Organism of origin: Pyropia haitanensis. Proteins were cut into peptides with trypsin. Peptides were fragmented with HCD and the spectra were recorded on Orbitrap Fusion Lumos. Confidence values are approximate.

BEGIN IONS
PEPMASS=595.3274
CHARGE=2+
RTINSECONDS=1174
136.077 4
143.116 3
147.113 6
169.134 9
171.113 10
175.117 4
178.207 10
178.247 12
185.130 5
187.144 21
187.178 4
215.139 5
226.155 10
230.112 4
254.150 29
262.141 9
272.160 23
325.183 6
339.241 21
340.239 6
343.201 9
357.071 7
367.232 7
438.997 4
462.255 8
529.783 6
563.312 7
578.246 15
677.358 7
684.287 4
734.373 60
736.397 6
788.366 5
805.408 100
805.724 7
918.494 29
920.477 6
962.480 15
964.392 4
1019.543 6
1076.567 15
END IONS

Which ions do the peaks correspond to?
147.11 is y1 +K, 262.14 is y2 +D, 462.26 is y4 +SL, 563.31 is y5 +T, 677.36 is y6 +N, 734.37 is y7 +G, 805.41 is y8 +A, 918.49 is y9 +I, 1019.54 is y10 +T, 1076.57 is y11 +G, 171.11 is b2 +LG, 272.16 is b3 +T, 788.37 is y8-17, 529.78 is y11-18^2+, 254.15 is b3-18, 367.23 is b4-18, 143.12 is a2, 185.13 is IA internal, 187.14 is TI-28 internal, 215.14 is TI internal, 343.20 is GTIA internal

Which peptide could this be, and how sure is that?
  LGTIAGNTSLDK (very strong, 99%)

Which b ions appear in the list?
b2 and b3.

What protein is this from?
Uncharacterized protein (I4F81_010315, A0ACC3CDF9, Pyropia yezoensis), residues 42 to 53.

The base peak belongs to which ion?
m/z: 805.408 | Ion: y8 | Description: the last 8 residues (AGNTSLDK), charge 1+